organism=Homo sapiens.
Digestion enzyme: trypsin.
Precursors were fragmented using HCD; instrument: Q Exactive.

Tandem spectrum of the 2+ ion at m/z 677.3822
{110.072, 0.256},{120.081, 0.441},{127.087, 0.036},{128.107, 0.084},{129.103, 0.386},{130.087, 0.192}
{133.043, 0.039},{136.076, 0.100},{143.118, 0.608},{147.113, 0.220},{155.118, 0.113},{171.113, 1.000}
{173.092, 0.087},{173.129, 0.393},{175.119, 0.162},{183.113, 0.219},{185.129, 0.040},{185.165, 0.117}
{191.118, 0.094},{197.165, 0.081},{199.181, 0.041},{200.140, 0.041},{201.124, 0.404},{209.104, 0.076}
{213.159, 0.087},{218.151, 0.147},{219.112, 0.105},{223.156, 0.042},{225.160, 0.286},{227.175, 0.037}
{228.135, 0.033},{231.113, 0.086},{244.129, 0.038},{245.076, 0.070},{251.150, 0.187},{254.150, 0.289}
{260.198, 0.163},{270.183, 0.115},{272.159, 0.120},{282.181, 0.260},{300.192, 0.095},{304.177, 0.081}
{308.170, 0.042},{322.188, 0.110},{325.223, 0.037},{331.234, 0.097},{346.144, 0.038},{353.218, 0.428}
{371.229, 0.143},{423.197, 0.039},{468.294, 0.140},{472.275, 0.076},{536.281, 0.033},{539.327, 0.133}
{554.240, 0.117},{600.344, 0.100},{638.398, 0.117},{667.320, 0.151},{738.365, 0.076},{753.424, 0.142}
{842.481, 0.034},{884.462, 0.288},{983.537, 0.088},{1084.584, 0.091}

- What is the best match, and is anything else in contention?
  VAVTVMDVAHLAK
Certainty: secure, 99%

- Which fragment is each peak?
  imm. H (110.07), y1-H2O (129.10), y1-NH3 (130.09), a2 (143.12), y1 (147.11), b2 (171.11), internal LA (185.13), y2-H2O (200.14), y2-NH3 (201.12), internal AH (209.10), y2 (218.15), internal HL-CO (223.16), internal HL (251.15), internal AVT-H2O (254.15), b3 (270.18), internal AVT (272.16), internal VTV-H2O (282.18), internal VTV (300.19), internal VAH (308.17), internal AHL (322.19), y3 (331.23), internal VMD (346.14), b4-H2O (353.22), b4 (371.23), internal DVAH (423.20), y4 (468.29), y5 (539.33), y6 (638.40), y7 (753.42), y8 (884.46), y9 (983.54), y10 (1084.58)

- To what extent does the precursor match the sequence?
  A theoretical m/z of 677.3816 puts the error at +0.9 ppm.

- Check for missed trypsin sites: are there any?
  The peptide contains none.